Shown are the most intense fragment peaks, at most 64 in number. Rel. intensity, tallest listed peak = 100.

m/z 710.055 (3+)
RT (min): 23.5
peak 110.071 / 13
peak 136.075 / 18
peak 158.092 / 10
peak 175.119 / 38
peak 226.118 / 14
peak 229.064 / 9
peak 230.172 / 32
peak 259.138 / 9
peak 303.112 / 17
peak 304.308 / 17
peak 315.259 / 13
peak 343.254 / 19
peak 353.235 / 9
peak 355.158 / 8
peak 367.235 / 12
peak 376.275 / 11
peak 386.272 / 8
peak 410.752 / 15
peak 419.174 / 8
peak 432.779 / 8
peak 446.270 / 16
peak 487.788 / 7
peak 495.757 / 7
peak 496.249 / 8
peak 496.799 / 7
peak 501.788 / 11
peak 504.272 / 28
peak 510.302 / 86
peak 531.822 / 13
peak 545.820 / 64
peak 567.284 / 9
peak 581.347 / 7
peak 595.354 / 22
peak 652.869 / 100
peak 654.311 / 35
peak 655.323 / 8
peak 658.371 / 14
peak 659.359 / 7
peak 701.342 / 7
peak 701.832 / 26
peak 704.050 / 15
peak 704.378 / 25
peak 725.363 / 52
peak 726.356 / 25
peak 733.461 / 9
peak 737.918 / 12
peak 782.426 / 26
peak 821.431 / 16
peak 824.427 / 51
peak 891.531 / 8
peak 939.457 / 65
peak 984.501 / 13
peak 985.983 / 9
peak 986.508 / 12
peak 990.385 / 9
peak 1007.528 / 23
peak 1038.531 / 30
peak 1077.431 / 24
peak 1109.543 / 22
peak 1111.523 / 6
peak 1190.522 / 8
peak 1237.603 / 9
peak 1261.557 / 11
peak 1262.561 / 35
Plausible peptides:
1) (+229.16)-RPLHSAQAVDVASASSFR, 99%
Mods: a TMT 6/10/11-plex tag on the N-terminus
Theoretical neutral mass: 2127.1388 Da
Intensity explained: 61%
Cleavages seen: 13 of 17
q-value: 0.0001
Source protein: Aminopeptidase B (Rnpep, O09175)
Precursor neutral mass: 2127.143 Da
Stretches of unproven order: P2-H4, S15-F17
Assigned peaks: 175.119: y(1), 496.249: y(4), 567.284: y(5), 654.311: y(6), 725.363: y(7), 824.427: y(8), 939.457: y(9), 1038.531: y(10), 1109.543: y(11), 1237.603: y(12), 386.272: b(1), 733.461: b(4), 367.235: b(4)++, 410.752: b(5)++, 891.531: b(6), 446.270: b(6)++, 510.302: b(7)++, 545.820: b(8)++, 595.354: b(9)++, 652.869: b(10)++, 737.918: b(12)++, 158.092: y(1)-NH3, 501.788: b(7)-NH3++, 704.050: parent-H2O+++, 704.378: parent-NH3+++, 110.071: Imm-H, 230.172: whole tag

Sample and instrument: This sample is of Rattus norvegicus origin. The sample: material: adenohypophysis; multiplexed conditions: negative control and GnRH (gonadorelin) treated. Digestion of the proteins employed trypsin. Measured on Q Exactive HF (HCD).